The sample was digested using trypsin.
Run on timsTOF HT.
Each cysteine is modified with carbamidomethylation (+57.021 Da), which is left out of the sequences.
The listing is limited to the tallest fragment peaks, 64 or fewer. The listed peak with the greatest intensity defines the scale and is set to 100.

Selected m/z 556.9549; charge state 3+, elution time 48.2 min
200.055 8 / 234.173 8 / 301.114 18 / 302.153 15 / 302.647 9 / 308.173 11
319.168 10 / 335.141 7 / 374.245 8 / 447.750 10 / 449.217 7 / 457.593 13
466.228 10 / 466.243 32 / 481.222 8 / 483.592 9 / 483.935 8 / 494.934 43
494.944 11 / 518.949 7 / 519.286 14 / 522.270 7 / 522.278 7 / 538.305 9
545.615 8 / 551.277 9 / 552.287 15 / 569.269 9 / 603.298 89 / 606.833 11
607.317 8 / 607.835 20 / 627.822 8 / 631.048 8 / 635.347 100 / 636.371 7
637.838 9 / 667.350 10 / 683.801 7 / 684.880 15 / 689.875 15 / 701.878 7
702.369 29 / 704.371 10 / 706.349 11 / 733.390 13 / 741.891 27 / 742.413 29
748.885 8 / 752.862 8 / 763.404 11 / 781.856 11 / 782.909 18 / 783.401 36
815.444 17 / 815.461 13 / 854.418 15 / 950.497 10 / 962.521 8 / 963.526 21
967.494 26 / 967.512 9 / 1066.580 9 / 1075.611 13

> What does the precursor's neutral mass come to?
Result 1667.843 Da; calc: (m/z − 1.00728) × 3.

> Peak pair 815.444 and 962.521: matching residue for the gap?
Peak-to-peak difference 147.077; matches phenylalanine (F), residue mass 147.068.

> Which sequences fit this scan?
DANVGHLFLVHFSGR
Posterior probability: 99%
Not ruled out: -

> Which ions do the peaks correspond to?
{"319.168": "y3", "466.243": "y4", "603.298": "y5", "302.153": "y5++", "702.369": "y6", "815.444": "y7", "962.521": "y8", "1075.611": "y9", "538.305": "y9++", "606.833": "y10++", "635.347": "y11++", "684.880": "y12++", "741.891": "y13++", "494.934": "y13+++", "301.114": "b3", "854.418": "b8", "967.494": "b9", "1066.580": "b10", "449.217": "y4-NH3", "733.390": "y13-NH3++", "667.350": "b12-NH3++", "551.277": "parent-NH3+++", "308.173": "int. GHL", "374.245": "int. LFL"}